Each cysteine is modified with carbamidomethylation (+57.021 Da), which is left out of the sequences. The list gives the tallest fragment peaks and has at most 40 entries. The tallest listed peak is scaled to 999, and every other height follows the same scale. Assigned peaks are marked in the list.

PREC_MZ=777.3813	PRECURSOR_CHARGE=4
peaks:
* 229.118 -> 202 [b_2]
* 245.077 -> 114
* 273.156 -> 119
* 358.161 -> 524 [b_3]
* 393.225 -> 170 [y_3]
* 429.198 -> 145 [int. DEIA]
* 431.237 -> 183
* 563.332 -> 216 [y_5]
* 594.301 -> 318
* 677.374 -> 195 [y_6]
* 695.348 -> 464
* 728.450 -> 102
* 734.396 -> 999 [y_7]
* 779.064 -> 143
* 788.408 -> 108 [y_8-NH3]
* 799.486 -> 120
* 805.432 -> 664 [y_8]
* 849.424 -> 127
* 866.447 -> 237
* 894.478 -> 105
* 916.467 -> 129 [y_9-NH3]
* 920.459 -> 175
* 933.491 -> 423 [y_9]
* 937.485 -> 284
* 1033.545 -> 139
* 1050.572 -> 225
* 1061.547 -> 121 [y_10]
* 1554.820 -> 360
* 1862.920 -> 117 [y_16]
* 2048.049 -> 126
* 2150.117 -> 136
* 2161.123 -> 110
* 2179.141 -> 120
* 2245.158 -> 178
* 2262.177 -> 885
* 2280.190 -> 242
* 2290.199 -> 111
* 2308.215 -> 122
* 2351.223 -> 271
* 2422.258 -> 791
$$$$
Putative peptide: IDEIATDVDK[Carbamyl]TPHAWYFQQAGNGIFAR
Reliability: 0.35
Also possible: something unlisted, probability 0.65
Observed mass: 3105.496 Da

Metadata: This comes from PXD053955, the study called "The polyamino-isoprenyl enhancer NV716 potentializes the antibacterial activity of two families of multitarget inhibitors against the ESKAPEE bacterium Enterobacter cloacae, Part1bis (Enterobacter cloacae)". Sample: Enterobacter cloacae. Sample conditions: strain: ATCC 23355; material: cell lysate; extract: streptavidin enrichment of click-labelled proteins. Peptides were generated by digestion with trypsin. Instrument: Q Exactive Plus. Multiply charged fragments may be listed at their singly charged m/z, since the data were charge-deconvoluted.